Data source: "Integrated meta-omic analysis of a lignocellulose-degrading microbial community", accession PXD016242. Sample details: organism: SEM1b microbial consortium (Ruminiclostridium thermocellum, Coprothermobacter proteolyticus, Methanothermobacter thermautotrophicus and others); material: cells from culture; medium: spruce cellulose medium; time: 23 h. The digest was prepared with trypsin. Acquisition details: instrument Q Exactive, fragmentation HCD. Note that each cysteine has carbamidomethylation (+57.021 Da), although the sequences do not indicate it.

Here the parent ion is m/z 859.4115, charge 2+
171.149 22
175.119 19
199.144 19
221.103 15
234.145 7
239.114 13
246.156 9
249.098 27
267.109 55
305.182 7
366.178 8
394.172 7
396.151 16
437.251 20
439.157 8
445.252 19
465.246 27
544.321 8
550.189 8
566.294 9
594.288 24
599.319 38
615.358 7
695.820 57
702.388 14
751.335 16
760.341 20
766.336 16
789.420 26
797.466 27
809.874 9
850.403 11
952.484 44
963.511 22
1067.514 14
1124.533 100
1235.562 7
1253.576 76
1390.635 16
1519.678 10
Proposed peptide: VVEHEGDYSSAVAQAR [0.99]
Modifications: none; Elemental formula: C72H112N22O27; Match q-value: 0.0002; Taxon: Coprothermobacter proteolyticus; Neutral mass: 1716.808 Da; Order not fixed by the main ion series: A13-Q14
Peak assignments: 171.149 = a2; 175.119 = y1; 199.144 = b2; 239.114 = internal-EH-28; 246.156 = y2; 249.098 = internal-EH-18; 267.109 = internal-EH; 366.178 = internal-VEH; 396.151 = internal-EHE; 437.251 = a4; 439.157 = internal-HEGD; 445.252 = y4; 465.246 = b4; 544.321 = y5; 566.294 = a5; 594.288 = b5; 615.358 = y6; 695.820 = y13^2; 702.388 = y7; 751.335 = y14-18^2; 760.341 = y14^2; 766.336 = b7; 789.420 = y8; 809.874 = y15^2; 850.403 = precursor-18^2; 952.484 = y9; 1067.514 = y10; 1124.533 = y11; 1235.562 = y12-18; 1253.576 = y12; 1390.635 = y13; 1519.678 = y14